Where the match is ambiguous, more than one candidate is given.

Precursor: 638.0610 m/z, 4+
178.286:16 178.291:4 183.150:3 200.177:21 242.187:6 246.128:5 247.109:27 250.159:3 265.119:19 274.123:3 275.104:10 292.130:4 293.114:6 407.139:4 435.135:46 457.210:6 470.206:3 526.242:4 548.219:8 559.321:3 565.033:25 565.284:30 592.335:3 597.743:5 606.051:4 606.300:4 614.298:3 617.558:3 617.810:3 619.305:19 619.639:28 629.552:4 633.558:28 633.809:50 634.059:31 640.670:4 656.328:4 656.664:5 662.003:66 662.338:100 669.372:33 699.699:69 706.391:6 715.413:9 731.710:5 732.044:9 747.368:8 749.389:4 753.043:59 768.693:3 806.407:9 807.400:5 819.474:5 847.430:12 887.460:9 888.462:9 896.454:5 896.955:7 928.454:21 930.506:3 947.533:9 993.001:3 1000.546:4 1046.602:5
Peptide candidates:
- EYC[+57.0215]IKPM[+15.9949]NC[+57.0215]PGHVQIFNQGLK [0.99]
Modifications: carbamidomethylation on C3, oxidation on M7 and carbamidomethylation on C9
Error: +4.9 ppm
Bond coverage: 14 of 20
Organism: Escherichia coli
Assigned peaks: 662.338 is y17 3+ 13C, 699.699 is y18 3+, 662.003 is y17 3+, 753.043 is y19 3+, 633.809 is prec-NH3 4+, 435.135 is b3-H2O, 669.372 is y12 2+, 634.059 is prec-NH3 4+ 13C, 565.284 is internal YC[+57.0215]IK, 633.558 is prec-H2O 4+, 619.639 is y16 3+ 13C, 565.033 is y19 4+, 928.454 is y16 2+, 619.305 is y16 3+, 265.119 is a2, 275.104 is b2-H2O, 806.407 is y14 2+, 947.533 is y8, 548.219 is b4-H2O, 896.955 is y16-CH4SO 2+ 13C, 706.391 is y6, 293.114 is b2, 242.187 is y2-H2O, 246.128 is internal C[+57.0215]I-CO, 896.454 is y16-CH4SO 2+, 807.400 is y20 3+, 1046.602 is y9, 597.743 is b9-H2O 2+, 819.474 is y7, 749.389 is y13 2+, 274.123 is internal C[+57.0215]I, 592.335 is y10 2+, 930.506 is y8-NH3, 559.321 is y5

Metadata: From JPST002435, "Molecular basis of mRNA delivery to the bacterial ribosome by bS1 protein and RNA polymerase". The material is from Escherichia coli. The sample: fraction: peptide SEC fraction 8. The protein sample was treated with trypsin for digestion. MS/MS on Orbitrap Fusion Lumos, fragmentation by HCD.